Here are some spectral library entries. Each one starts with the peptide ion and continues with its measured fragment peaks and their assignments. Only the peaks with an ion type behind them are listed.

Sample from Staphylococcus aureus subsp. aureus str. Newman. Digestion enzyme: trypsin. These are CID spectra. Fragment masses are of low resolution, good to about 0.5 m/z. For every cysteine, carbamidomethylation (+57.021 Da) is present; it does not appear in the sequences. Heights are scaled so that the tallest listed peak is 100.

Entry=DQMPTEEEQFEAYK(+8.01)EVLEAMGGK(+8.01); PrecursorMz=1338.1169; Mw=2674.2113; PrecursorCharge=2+
m/z        Abundance  ion
--------------------------------
471.28     5          y(5)
582.48     2          y(6)-H2O
600.41     4          y(6)
713.46     8          y(7)
714.34     3          y(7)+i
812.64     5          y(8)
941.53     6          y(9)
960.57     3          b(8)
987.72     3          y(17)(2+)
1052.38    3          y(18)(2+)
1071.52    3          b(9)-NH3
1077.78    13         y(10)
1078.69    4          y(10)+i
1142.40    13         y(20)-H2O(2+)
1151.34    100        y(20)(2+)
1216.84    23         y(21)(2+)
1217.57    5          b(10)-H2O
1235.70    2          b(10)
1240.78    12         y(11)
1241.77    6          y(11)+i
1281.03    20         y(22)(2+)
1311.80    19         y(12)
1312.81    6          y(12)+i
1435.73    3          b(12)
1440.73    16         y(13)
1441.88    3          y(13)+i
1581.83    3          b(13)-NH3
1587.88    16         y(14)
1588.85    9          y(14)+i
1716.10    6          y(15)
1717.00    3          y(15)+i
1845.00    8          y(16)
1846.15    6          y(16)+i
1963.03    7          b(16)
1964.01    5          b(16)+i
1974.13    12         y(17)
1975.17    3          y(17)+i
//
Posterior probability: 99%

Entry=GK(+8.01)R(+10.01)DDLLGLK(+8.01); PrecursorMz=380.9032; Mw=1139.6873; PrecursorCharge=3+
m/z        Abundance  ion
--------------------------------
155.09     16         y(1)
238.04     27         b(4)(2+)
268.26     4          y(2)
295.53     58         b(5)(2+)
325.23     50         y(3)
343.20     12         b(3)-NH3 or b(6)-H2O(2+)
351.95     100        b(6)(2+)
399.76     12         b(7)-H2O(2+)
408.83     34         b(7)(2+)
437.34     21         b(8)(2+)
438.34     46         y(4)
439.37     6          y(4)+i
474.32     28         y(8)(2+)
493.80     63         b(9)(2+)
551.43     30         y(5)
552.43     4          y(5)+i
572.31     10         b(5)-H2O
590.34     10         b(5)
666.39     17         y(6)
685.36     5          b(6)-H2O
703.38     9          b(6)
//
Posterior probability: 99%

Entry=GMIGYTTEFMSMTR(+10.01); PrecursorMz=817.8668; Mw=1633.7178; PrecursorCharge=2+
m/z        Abundance  ion
--------------------------------
417.30     7          y(3)
504.26     39         y(4)
522.26     13         b(5)
595.45     6          a(6)
605.35     12         b(6)-H2O
623.31     7          b(6)
635.35     25         y(5)
638.78     6          y(10)(2+)
706.50     11         b(7)-H2O
723.95     54         y(12)(2+)
782.53     58         y(6)
789.34     6          y(13)(2+)
835.44     10         b(8)-H2O
853.46     11         b(8)
911.56     41         y(7)
1000.59    15         b(9)
1012.59    56         y(8)
1095.64    9          y(9)-H2O
1113.58    100        y(9)
1131.69    20         b(10)
1276.62    23         y(10)
1333.57    53         y(11)
//
Posterior probability: 99%